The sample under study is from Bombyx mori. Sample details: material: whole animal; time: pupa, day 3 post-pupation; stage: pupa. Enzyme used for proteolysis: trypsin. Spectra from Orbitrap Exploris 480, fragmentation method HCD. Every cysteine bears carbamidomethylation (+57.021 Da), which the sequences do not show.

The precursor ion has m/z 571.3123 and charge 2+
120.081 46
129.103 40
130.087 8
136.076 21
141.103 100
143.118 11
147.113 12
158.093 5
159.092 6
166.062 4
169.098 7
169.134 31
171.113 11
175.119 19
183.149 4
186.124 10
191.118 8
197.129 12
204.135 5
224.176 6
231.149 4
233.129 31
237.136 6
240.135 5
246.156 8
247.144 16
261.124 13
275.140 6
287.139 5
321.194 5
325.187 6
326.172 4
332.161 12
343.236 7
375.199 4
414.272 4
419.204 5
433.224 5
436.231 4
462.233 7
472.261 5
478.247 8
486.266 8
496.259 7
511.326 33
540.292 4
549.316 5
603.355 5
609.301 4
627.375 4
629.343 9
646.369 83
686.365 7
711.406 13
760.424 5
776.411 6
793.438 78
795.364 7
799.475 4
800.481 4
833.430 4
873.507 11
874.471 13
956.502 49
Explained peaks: y1-H2O+ at 129.103 | y5+ at 511.326 | immonium Y at 136.076 | y8+ at 874.471 | y7+ at 711.406 | y1+ at 147.113 | b2+ at 171.113 | a2+ at 143.118 | y2-H2O+ at 186.124 | y1-NH3+ at 130.087 | y9++ at 486.266 | y2+ at 204.135 | y4+ at 414.272
Suggested sequence: GIPYAEPPLGK (0.90)
Elemental formula: C54H84N12O15; Precursor mass error: -6.9 ppm; From protein: Carboxylic ester hydrolase (A9LS22); Location: 30-40; Protein's organism: Bombyx mori